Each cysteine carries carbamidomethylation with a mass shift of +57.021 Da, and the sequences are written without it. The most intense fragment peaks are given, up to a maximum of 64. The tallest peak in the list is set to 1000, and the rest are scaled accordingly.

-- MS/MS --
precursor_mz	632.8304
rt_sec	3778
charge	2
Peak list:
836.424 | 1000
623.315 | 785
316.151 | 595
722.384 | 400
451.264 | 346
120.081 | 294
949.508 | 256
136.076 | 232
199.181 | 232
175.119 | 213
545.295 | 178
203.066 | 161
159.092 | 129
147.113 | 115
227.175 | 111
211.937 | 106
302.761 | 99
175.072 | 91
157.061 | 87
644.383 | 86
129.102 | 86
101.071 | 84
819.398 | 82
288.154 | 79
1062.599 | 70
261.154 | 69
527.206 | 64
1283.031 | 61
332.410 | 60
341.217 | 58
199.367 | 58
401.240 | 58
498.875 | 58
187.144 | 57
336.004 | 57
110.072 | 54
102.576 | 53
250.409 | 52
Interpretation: SDLLNVGDYIR - firm, 99%
Calculated monoisotopic mass: 1263.6459 Da; Backbone bonds with an ion: 7 of 10; Order not shown by the fragments: S1-D2, G7-D8, Y9-I10
Assignments:
175.119 y1
451.264 y3
623.315 y5
722.384 y6
836.424 y7
949.508 y8
1062.599 y9
203.066 b2
316.151 b3
819.398 y7-NH3
175.072 a2
288.154 a3
199.181 internal-LL-CO
227.175 internal-LL
341.217 internal-LLN
136.076 imm Y

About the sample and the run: Species listed for the study: Mus musculus and Rattus norvegicus. Protease: trypsin.